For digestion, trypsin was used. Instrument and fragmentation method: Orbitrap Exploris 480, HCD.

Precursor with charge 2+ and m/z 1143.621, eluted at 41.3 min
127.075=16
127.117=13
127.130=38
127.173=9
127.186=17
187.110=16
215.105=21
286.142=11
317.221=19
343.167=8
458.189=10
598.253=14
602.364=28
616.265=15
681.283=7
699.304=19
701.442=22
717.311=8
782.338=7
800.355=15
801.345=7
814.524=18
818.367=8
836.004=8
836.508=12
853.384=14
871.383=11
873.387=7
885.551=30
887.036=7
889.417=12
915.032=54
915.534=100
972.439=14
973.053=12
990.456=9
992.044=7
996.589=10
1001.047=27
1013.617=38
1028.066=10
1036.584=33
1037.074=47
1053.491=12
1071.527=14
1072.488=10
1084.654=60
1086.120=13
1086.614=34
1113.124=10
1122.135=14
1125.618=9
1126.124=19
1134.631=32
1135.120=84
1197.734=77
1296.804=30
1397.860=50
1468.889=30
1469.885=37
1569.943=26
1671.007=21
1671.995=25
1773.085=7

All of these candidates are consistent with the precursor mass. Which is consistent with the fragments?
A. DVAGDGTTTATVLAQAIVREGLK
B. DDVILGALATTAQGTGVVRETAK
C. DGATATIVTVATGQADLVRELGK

Candidate A: DVAGDGTTTATVLAQAIVREGLK.

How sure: secure, 99%
Explained peaks:
y3	317.221
y5	602.364
y6	701.442
y7	814.524
y8	885.551
y9	1013.617
y10	1084.654
y11	1197.734
y12	1296.804
y13	1397.860
y14	1468.889
y15	1569.943
y16	1671.007
y16++	836.004
y18++	915.032
y20++	1001.047
y21++	1036.584
y22++	1086.120
b2	215.105
b3	286.142
b4	343.167
b5	458.189
b7	616.265
b8	717.311
b9	818.367
b11	990.456
y9-NH3	996.589
y20-H2O++	992.044
y21-NH3++	1028.066
b7-H2O	598.253
b8-H2O	699.304
b9-H2O	800.355
b10-H2O	871.383
b11-H2O	972.439
a2	187.110
parent-H2O++	1134.631
parent-NH3++	1135.120
y16++ isotope	836.508
y18++ isotope	915.534
y14 isotope	1469.885